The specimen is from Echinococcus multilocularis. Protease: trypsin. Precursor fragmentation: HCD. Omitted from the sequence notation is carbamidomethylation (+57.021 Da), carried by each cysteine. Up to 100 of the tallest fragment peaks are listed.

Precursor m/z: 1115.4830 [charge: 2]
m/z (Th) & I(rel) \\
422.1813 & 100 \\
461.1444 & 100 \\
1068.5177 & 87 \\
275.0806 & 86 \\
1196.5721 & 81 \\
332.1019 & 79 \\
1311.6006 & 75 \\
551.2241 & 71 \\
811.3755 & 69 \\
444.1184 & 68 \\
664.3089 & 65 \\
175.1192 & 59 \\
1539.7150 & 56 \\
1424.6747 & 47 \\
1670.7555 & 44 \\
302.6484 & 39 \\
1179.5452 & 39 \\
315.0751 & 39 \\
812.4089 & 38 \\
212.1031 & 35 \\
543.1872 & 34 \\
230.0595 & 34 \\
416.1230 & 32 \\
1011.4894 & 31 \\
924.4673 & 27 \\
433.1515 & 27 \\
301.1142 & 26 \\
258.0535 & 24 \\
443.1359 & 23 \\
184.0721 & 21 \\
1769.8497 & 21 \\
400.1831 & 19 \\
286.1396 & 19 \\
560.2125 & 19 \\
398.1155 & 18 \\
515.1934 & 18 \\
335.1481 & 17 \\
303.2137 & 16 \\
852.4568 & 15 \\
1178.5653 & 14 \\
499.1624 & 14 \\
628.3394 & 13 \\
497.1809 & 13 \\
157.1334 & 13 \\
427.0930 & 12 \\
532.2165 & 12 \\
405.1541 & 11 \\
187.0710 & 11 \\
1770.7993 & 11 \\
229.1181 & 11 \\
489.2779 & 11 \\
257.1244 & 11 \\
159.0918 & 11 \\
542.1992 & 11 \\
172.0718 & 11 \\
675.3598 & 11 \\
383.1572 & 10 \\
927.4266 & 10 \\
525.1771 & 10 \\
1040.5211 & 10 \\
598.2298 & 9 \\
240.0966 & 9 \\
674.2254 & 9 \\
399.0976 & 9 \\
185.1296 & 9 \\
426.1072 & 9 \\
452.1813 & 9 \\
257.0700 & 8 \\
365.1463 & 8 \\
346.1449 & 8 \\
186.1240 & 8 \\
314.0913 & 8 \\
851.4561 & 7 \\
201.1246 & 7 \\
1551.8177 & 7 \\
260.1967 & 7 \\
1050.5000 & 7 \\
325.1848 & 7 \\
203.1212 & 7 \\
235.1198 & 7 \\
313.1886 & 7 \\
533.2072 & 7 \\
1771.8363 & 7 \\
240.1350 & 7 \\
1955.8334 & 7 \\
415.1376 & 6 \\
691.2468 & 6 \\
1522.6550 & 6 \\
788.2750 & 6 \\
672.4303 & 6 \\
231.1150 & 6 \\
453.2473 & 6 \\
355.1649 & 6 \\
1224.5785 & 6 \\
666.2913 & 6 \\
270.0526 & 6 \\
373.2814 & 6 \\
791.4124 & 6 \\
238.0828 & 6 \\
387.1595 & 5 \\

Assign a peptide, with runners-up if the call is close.
CNGEVMDLDQGSLFLESCR [confident]

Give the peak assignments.
172.0718 -> internal-NG; 175.1192 -> y1; 187.0710 -> internal-GE; 201.1246 -> internal-SL; 203.1212 -> internal-VM-CO; 229.1181 -> internal-EV; 231.1150 -> internal-VM; 257.0700 -> b2-H2O; 258.0535 -> b2-NH3; 275.0806 -> b2; 286.1396 -> internal-GEV; 301.1142 -> internal-NGE; 314.0913 -> b3-H2O; 315.0751 -> b3-NH3; 332.1019 -> b3; 335.1481 -> y2; 346.1449 -> internal-VMD; 400.1831 -> internal-NGEV; 405.1541 -> y3-NH3; 422.1813 -> y3; 433.1515 -> a4; 443.1359 -> b4-H2O; 444.1184 -> b4-NH3; 461.1444 -> b4; 532.2165 -> a5; 533.2072 -> y4-H2O; 542.1992 -> b5-H2O; 543.1872 -> b5-NH3; 551.2241 -> y4; 560.2125 -> b5; 664.3089 -> y5; 674.2254 -> b6-NH3; 691.2468 -> b6; 788.2750 -> b7-H2O; 811.3755 -> y6; 924.4673 -> y7; 1011.4894 -> y8; 1050.5000 -> y9-H2O; 1068.5177 -> y9; 1178.5653 -> y10-H2O; 1179.5452 -> y10-NH3; 1196.5721 -> y10; 1311.6006 -> y11; 1424.6747 -> y12; 1539.7150 -> y13; 1670.7555 -> y14

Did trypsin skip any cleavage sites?
The peptide contains none.

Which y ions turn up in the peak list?
y1, y2, y3, y4, y5, y6, y7, y8, y9, y10, y11, y12, y13 and y14.

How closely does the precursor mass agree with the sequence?
Error in ppm: +0.6 (calculated m/z 1115.4823).

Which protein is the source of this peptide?
L-lactate dehydrogenase (U6HPC6), residues 57 to 75 (other genes whose proteins hold it: 1).